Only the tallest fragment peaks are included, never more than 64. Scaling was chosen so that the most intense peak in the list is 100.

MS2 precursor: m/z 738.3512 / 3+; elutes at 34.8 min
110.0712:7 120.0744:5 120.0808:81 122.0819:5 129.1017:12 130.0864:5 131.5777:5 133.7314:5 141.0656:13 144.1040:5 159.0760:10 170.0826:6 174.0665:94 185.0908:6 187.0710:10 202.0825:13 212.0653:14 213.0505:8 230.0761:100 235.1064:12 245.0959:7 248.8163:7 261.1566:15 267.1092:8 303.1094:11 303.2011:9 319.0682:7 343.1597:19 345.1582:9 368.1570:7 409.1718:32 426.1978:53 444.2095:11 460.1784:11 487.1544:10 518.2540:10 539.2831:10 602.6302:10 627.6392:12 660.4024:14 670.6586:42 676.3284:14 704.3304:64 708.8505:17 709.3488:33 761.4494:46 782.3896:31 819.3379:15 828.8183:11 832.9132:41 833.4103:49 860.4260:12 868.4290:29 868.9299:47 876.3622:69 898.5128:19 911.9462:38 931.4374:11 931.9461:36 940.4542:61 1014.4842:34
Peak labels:
immonium H: 110.0712
immonium F: 120.0808
a2: 159.0760
b2: 187.0710
b5-H2O: 460.1784
y6: 660.4024
y18^3+: 676.3284
y12^2+: 708.8505
y7: 761.4494
y13^2+: 782.3896
y14^2+: 832.9132
y14^2+ isotope: 833.4103
y15^2+: 868.4290
y15^2+ isotope: 868.9299
y8: 898.5128
y16^2+: 911.9462
y17-NH3^2+: 931.9461
y17^2+: 940.4542
Peptide call: ADFGSATFDHEHHTTIVATR
Certainty: near certain, 99%
Monoisotopic mass: 2212.0297 Da | Share of listed intensity explained: 40% | Cleavages seen: 10 of 19 | Protein match: Dual specificity protein kinase CLK3 (CLK3, P49761) | Location: 319-338 | Protein's organism: Homo sapiens | Stretches of unproven order: A1-D2, D9-H12, T15-R20

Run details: The sample comes from Homo sapiens. MS/MS fragmentation: HCD.